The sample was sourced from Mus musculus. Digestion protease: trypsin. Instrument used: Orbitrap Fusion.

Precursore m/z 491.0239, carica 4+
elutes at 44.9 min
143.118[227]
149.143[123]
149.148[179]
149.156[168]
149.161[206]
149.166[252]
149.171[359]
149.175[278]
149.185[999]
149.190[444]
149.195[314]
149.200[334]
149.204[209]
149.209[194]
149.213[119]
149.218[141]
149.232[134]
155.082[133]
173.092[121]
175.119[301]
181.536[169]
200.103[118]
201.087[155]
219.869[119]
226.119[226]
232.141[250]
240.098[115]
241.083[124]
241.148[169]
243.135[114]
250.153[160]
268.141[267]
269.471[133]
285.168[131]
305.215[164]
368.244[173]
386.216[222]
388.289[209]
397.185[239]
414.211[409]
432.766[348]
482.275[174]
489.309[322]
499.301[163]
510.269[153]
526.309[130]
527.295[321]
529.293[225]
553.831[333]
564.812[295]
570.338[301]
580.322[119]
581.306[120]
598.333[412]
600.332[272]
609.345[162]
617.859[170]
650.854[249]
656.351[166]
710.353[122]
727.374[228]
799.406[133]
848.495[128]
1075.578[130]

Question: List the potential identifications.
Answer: QRELAEQELEK[+304.2071]QR [99%]

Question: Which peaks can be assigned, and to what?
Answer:
175.119 → y1
268.141 → b2-NH3
285.168 → b2
305.215 → tag ion
368.244 → y3++
386.216 → a3
397.185 → b3-NH3
414.211 → b3
432.766 → y4++
489.309 → y5++
499.301 → a4
510.269 → b4-NH3
527.295 → b4
553.831 → y6++
570.338 → a5
580.322 → b5-H2O
581.306 → b5-NH3
598.333 → b5
609.345 → y7-NH3++
617.859 → y7++
710.353 → b6-NH3
727.374 → b6